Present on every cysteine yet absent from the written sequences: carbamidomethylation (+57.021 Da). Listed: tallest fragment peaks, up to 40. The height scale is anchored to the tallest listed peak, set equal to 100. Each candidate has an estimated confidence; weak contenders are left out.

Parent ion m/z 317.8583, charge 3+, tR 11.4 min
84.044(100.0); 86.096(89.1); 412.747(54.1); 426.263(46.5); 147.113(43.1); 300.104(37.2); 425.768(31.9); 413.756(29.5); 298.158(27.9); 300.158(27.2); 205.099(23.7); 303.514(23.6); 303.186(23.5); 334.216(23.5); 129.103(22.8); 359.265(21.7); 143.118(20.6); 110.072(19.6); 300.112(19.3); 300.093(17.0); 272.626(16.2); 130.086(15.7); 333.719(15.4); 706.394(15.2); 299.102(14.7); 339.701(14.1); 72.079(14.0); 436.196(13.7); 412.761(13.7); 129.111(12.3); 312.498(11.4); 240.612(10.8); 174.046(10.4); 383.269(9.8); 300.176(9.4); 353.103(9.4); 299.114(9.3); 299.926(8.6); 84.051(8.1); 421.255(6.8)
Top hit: (+26.02)-TGTHGLLVK
Conf.: favoured, 80%
Runners-up: other, outside chance, 20%
Measured neutral mass: 950.553 Da
Annotated peaks: imm(V) = 72.079 | imm(L/I) = 86.096 | imm(H) = 110.072 | y1-H2O = 129.103 | y1-NH3 = 130.086 | y1 = 147.113 | b5++ = 240.612 | y6++ = 333.719 | y3 = 359.265 | y8++ = 412.747 | int HGLL = 421.255 | b7 = 706.394

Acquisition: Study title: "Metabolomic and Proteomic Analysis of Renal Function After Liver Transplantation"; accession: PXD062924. Origin (species): Homo sapiens. Recorded for this sample: run type: pooled QC; method: iterative MS/MS, 4 µl injection, HSA/immunoglobulin depleted. Digestion protease: trypsin. The experiment used CID for fragmentation.